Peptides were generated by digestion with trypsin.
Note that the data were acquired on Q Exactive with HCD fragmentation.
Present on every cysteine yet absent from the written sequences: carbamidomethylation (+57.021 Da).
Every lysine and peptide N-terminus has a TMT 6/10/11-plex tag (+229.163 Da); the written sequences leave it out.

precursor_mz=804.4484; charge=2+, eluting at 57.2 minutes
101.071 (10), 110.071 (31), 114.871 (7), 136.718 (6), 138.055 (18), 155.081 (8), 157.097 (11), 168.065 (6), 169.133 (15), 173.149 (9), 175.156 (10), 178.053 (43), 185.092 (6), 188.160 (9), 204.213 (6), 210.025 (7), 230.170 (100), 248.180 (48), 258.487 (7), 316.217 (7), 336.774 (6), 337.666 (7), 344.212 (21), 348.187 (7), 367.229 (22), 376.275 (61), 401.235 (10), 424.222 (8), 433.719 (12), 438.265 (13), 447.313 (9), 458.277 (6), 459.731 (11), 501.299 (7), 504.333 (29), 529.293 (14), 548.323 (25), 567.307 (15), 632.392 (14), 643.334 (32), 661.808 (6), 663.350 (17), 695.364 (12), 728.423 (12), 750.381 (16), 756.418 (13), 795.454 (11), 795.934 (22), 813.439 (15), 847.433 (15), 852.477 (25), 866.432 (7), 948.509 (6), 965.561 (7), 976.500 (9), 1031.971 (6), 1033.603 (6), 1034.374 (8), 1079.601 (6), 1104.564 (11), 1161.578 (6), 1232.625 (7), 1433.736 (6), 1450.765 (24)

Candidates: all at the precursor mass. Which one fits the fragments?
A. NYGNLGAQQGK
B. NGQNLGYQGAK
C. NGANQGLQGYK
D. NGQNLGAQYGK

Choice B (NGQNLGYQGAK).

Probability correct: 0.99
Labelled peaks: 101.07 -> immonium Q, 230.17 -> cleaved tag, 316.22 -> a1, 344.21 -> b1, 376.28 -> y1, 401.24 -> b2, 447.31 -> y2, 501.30 -> a3, 504.33 -> y3, 529.29 -> b3, 632.39 -> y4, 643.33 -> b4, 728.42 -> a5, 756.42 -> b5, 795.45 -> y5, 795.93 -> precursor-NH3++, 813.44 -> b6, 852.48 -> y6, 948.51 -> a7, 965.56 -> y7, 976.50 -> b7, 1079.60 -> y8, 1104.56 -> b8, 1161.58 -> b9, 1232.63 -> b10